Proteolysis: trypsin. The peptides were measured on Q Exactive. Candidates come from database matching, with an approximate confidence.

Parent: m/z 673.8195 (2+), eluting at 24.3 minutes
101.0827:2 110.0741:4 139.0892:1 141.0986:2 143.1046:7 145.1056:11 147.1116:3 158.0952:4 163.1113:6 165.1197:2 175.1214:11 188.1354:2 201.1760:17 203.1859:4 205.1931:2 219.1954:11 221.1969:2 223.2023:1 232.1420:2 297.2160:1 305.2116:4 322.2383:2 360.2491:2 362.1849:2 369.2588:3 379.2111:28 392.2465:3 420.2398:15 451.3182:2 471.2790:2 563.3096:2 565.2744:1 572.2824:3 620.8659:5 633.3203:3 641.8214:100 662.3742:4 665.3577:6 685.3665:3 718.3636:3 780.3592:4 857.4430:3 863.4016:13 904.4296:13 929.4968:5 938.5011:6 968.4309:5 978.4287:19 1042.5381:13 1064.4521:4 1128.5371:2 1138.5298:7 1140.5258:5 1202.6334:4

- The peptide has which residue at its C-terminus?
  Arginine, i.e. R.

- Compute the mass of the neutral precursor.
  Multiplying (m/z − 1.00728) by 2 gives a neutral mass of 1345.624 Da.

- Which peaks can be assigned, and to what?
  175.12 = y1, 232.14 = y2, 379.21 = y3, 565.27 = y5, 780.36 = y7, 420.24 = b1, 968.43 = b6, 158.10 = y1-NH3, 362.18 = y3-NH3, 863.40 = y8-CH4SO, 904.43 = b6-CH4SO, 392.25 = a1, 641.82 = prec-CH4SO^2, 305.21 = intact tag

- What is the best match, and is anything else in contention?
  (+304.21)-DM(+15.99)SQADFGR
Certainty: 0.99
Alternatives: none

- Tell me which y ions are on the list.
  y1, y2, y3, y5 and y7.